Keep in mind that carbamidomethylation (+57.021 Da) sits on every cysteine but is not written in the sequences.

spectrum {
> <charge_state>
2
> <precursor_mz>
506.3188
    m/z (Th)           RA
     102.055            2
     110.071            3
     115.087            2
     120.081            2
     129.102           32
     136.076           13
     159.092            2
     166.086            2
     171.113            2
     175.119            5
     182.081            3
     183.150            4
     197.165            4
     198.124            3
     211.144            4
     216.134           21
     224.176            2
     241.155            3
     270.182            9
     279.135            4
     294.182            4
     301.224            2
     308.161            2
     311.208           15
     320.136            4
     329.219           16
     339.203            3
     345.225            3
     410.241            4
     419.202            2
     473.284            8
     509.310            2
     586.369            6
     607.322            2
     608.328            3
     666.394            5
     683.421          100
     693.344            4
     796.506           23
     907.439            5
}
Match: SKLPIQAVR 99%
Modified residues: none | Calculated mass: 1010.6237 Da | Mass error: -0.6 ppm | Matched intensity: 70% | Backbone bonds with an ion: 6 of 8 | Species: Caenorhabditis elegans | Precursor neutral mass: 1010.623 Da | Termini: one end was not made by the enzyme | Order not shown by the fragments: S1-K2, A7-V8
Identified fragments: 171.113 [int(AV)], 175.119 [y1], 183.150 [int(LP-CO)], 198.124 [b2-H2O], 211.144 [int(LP)], 216.134 [b2], 270.182 [b5²⁺], 301.224 [a3], 311.208 [b3-H2O], 329.219 [b3], 339.203 [int(PIQ)], 345.225 [y3], 410.241 [int(PIQA)], 473.284 [y4], 509.310 [int(PIQAV)], 586.369 [y5], 666.394 [y6-NH3], 683.421 [y6], 796.506 [y7]

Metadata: The material is from Caenorhabditis elegans. Sample conditions: strain: syp-4::ha(ie29); gfp::cosa-1(meIs8); genotype: HA-tagged SYP-4, GFP-tagged COSA-1; material: meiotic nuclei from germline; time: young adult (48 hours after L1); medium: peptone-enriched nematode growth medium with E. coli OP50; treatment: bait: anti-HA antibody (SYP-4::HA); extract: anti-HA immunoprecipitation, in-gel digestion. Enzyme: chymotrypsin.